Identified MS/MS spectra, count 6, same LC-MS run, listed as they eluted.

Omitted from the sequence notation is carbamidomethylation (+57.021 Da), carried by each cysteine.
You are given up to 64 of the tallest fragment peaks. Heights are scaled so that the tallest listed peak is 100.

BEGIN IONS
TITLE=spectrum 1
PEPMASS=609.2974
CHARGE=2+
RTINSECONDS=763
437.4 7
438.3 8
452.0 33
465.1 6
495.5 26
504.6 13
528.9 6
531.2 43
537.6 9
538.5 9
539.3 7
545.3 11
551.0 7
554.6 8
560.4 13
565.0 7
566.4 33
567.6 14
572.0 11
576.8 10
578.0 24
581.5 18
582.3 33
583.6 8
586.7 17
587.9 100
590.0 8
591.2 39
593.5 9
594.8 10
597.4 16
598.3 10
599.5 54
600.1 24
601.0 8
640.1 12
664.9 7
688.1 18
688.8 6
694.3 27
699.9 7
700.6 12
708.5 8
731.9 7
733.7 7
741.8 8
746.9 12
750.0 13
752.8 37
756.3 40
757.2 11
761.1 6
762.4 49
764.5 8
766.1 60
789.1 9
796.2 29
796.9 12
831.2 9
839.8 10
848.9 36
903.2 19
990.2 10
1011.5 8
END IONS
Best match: GVASHGMICSAK [almost certain, 99%]
Taxon: Trichococcus patagoniensis | Order taken from the database: G1-V2, G6-M7, C9-K12
Assigned peaks:
  452.0 b5
  465.1 y4
  531.2 y10++
  578.0 y5
  600.1 precursor-H2O++
  640.1 b7
  766.1 y7
  903.2 y8
  990.2 y9

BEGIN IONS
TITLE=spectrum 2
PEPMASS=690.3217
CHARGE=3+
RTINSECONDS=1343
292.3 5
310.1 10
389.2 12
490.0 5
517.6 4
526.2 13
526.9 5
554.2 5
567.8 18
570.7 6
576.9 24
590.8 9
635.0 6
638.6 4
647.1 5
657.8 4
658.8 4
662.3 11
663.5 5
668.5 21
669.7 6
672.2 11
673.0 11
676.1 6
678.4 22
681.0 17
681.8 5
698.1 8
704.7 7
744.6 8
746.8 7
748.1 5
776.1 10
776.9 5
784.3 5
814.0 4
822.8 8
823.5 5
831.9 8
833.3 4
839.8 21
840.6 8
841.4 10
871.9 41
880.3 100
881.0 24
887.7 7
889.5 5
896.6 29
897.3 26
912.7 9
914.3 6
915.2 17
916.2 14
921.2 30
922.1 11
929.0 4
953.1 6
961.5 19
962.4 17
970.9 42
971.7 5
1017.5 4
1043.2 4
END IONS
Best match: KVCYFCANHIDHVDYK [almost certain, 99%]
Taxon: Trichococcus patagoniensis | Order taken from the database: C3-F5, C6-H9, I10-V13, Y15-K16
Assigned peaks:
  310.1 y2
  590.8 b9++
  698.1 b5
  822.8 b13++
  841.4 y13++ or b6-NH3
  880.3 b14++
  889.5 y7
  921.2 y14++
  970.9 y15++

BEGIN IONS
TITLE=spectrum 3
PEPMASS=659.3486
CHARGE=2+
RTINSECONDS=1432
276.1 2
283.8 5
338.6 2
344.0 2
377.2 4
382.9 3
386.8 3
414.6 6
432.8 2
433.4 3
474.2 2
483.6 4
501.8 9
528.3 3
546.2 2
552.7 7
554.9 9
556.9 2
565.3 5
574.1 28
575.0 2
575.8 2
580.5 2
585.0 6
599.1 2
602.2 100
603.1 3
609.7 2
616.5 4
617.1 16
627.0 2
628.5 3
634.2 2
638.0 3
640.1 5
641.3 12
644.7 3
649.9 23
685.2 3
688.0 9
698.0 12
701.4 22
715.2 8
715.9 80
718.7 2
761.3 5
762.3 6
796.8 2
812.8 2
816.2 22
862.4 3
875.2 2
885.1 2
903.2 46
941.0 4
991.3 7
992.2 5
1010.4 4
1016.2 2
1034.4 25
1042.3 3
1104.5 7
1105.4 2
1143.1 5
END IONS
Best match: VAIMSDVPQTTR [almost certain, 99%]
Taxon: Trichococcus patagoniensis | Order taken from the database: V1-A2, P8-Q9, T11-R12
Assigned peaks:
  276.1 y2
  377.2 y3
  574.1 y10++
  585.0 y5-NH3
  599.1 b6-H2O
  602.2 y5
  603.1 y5 M+1
  617.1 b6
  649.9 precursor-H2O++
  698.0 b7-H2O
  701.4 y6
  715.9 b7
  816.2 y7
  903.2 y8
  1016.2 y9-H2O
  1034.4 y9
  1042.3 b10

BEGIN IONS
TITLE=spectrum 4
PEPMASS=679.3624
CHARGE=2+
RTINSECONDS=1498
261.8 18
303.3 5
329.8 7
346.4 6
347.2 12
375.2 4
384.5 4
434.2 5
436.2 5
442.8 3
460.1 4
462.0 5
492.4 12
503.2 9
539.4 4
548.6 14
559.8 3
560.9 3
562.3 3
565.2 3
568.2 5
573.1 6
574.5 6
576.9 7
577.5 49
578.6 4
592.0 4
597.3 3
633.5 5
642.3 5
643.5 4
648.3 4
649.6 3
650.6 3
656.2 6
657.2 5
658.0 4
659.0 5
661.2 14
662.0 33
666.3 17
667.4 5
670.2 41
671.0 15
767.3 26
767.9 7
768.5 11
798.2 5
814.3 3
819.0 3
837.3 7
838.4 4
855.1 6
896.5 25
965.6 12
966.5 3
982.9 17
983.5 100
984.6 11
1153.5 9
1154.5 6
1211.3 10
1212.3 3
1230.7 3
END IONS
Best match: GFGISETYTVRK [almost certain, 99%]
Taxon: Trichococcus patagoniensis | Order taken from the database: G1-F2, T9-V10
Assigned peaks:
  261.8 b3
  303.3 y2
  347.2 a4
  434.2 a5
  462.0 b5
  492.4 y8++
  503.2 y4
  548.6 y9++
  573.1 b6-H2O
  577.5 y10++
  648.3 y5-H2O
  666.3 y5
  667.4 y5 M+1
  670.2 precursor-H2O++
  767.3 y6
  837.3 b8-H2O
  838.4 b8-H2O M+1
  855.1 b8
  896.5 y7
  983.5 y8
  984.6 y8 M+1
  1153.5 y10
  1154.5 y10 M+1
  1211.3 b11
  1212.3 b11 M+1

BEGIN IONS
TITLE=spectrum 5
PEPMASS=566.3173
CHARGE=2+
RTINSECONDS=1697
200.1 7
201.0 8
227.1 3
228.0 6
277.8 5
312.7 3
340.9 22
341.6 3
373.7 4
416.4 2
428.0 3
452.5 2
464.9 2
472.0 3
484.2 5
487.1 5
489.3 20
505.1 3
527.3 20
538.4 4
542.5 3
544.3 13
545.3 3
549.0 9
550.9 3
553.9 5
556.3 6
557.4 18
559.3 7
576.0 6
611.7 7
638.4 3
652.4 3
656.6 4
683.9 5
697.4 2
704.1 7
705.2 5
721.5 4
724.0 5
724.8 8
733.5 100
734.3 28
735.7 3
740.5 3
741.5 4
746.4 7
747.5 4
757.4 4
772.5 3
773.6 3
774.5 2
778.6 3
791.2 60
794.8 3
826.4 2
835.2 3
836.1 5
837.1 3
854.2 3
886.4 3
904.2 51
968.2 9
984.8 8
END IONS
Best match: NLLSQQGIMK [almost certain, 99%]
Taxon: Trichococcus patagoniensis | Order taken from the database: N1-L2, Q6-I8, M9-K10
Assigned peaks:
  200.1 a2
  228.0 b2
  277.8 y2
  340.9 b3
  428.0 b4
  557.4 precursor-H2O++
  576.0 y5
  704.1 y6
  791.2 y7
  854.2 b8
  904.2 y8
  968.2 b9-NH3

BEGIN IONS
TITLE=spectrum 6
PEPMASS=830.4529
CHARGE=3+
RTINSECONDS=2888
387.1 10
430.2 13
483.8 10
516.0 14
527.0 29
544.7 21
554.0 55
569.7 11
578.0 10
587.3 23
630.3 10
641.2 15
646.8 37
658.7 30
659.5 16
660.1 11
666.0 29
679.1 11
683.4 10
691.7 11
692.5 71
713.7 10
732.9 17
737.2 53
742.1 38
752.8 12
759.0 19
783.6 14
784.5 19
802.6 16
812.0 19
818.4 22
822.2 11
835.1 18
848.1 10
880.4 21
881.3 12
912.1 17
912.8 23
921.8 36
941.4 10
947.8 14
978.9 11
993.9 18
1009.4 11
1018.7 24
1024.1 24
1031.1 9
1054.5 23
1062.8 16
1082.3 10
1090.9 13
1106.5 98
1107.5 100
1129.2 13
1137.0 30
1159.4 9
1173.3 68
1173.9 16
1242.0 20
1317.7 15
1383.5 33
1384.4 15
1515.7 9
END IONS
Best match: FQEEIPKTSLPLPETIAETFAK [almost certain, 99%]
Taxon: Trichococcus patagoniensis | Order taken from the database: F1-Q2, E3-I5, P6-T8, S9-L10, P11-L12, T15-I16, E18-T19, A21-K22
Assigned peaks:
  516.0 b4-H2O
  554.0 y10++
  587.3 b10++
  646.8 b5 or y18-H2O+++
  658.7 y12++
  666.0 y6
  692.5 b12++
  759.0 y14++
  880.4 y8
  881.3 y8 M+1
  912.8 b16++ or y17-H2O++
  921.8 y17++
  947.8 b17++
  1009.4 y9
  1062.8 b19++
  1106.5 y10
  1107.5 y20++
  1137.0 b20++
  1173.3 b10
  1383.5 b12
  1384.4 b12 M+1

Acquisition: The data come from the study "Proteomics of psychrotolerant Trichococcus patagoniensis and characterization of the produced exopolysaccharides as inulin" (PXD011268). The biological source of the sample is Trichococcus patagoniensis. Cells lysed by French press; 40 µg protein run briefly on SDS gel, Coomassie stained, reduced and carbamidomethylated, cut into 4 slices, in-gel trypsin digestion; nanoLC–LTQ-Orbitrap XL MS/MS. The proteins were cleaved with trypsin. Frag. method: CID. The fragment scans are low resolution (about ±0.5 m/z).